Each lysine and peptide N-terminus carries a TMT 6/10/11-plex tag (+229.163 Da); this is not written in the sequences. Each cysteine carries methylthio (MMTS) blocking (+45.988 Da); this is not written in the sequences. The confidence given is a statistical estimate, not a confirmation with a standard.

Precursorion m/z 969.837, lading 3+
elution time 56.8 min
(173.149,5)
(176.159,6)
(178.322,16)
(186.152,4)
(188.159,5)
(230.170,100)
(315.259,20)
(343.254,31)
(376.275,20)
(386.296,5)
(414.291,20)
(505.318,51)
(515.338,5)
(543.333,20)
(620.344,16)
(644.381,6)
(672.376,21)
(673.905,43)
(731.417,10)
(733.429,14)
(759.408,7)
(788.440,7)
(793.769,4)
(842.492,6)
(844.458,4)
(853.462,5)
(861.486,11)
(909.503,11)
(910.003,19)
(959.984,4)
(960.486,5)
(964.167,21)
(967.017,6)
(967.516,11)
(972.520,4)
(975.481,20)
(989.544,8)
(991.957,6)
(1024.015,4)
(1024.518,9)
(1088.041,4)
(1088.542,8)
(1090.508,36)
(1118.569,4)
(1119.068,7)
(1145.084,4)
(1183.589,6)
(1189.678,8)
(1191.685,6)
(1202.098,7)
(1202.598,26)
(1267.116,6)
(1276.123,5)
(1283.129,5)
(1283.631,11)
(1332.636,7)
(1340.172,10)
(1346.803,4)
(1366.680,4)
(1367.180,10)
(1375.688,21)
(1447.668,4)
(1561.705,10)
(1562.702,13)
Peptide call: unidentified
Measured neutral mass: 2906.489 Da

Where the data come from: Source species: Mus musculus. Recorded for this sample: strain: C57BL/6J; material: quadriceps muscle; extract: TiO2 phosphopeptide enrichment (acetyl-lysine flow-through); sex: female; mixed groups: young, aged, aged + Corylin, pooled reference. The enzyme used for digestion was trypsin. Mass spectrometer: Orbitrap Fusion Lumos.